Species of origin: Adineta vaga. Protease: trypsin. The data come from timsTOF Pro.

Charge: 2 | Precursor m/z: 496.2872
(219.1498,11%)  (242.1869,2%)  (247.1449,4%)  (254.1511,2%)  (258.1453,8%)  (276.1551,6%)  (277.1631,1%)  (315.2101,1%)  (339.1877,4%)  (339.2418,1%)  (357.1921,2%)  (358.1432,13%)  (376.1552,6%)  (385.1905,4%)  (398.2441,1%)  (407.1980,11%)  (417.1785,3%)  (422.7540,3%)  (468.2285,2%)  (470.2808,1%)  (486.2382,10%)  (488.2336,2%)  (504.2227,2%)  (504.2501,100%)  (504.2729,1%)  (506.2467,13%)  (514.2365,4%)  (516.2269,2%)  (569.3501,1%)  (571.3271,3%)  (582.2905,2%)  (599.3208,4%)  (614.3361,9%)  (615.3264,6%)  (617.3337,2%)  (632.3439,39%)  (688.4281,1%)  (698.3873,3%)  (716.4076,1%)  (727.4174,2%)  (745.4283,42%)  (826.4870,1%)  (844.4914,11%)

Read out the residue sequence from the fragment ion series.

The precursor appears at m/z 496.2872 with charge 2+; its neutral mass is 990.560 Da.

y ions: C-terminus first, starting mass water plus a proton (19.018):
y2 276.1551: +257.1373 = a gap consistent with E + K, or R + T
y3 407.1980: +131.0429 = M
y4 504.2501: +97.0521 = P
y5 632.3439: +128.0938 = K
y6 745.4283: +113.0844 = L/I
y7 844.4914: +99.0631 = V
Delta (MH+ - last y): 147.08 = F

Beginning at a proton (1.007), read the b ions from the N-terminus:
b2 247.1449: +246.1376 = a gap consistent with F + V
b 716.4076: +469.2627 = a stretch of undetermined residues
MH+ - H2O - last b ion: 257.15 = a gap consistent with E + K, or R + T

The steps fix FVLKPM{257.1373}, where a mass stands for residues that they leave open. Read L as L or I.

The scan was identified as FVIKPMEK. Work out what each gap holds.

257.1373 = EK (calculated 257.138)
Whole peptide: calculated 990.557 Da, measured 990.560.

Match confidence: 0.99
Labelled peaks: 504.2501 is y4; 745.4283 is y6; 632.3439 is y5; 358.1432 is internal-PME; 219.1498 is a2; 407.1980 is y3; 844.4914 is y7; 486.2382 is y4-H2O; 614.3361 is y5-H2O; 258.1453 is y2-H2O; 276.1551 is y2; 615.3264 is y5-NH3; 247.1449 is b2; 422.7540 is y7++; 727.4174 is y6-H2O; 242.1869 is internal-IK; 716.4076 is b6; 470.2808 is internal-IKPM; 826.4870 is y7-H2O; 339.2418 is internal-IKP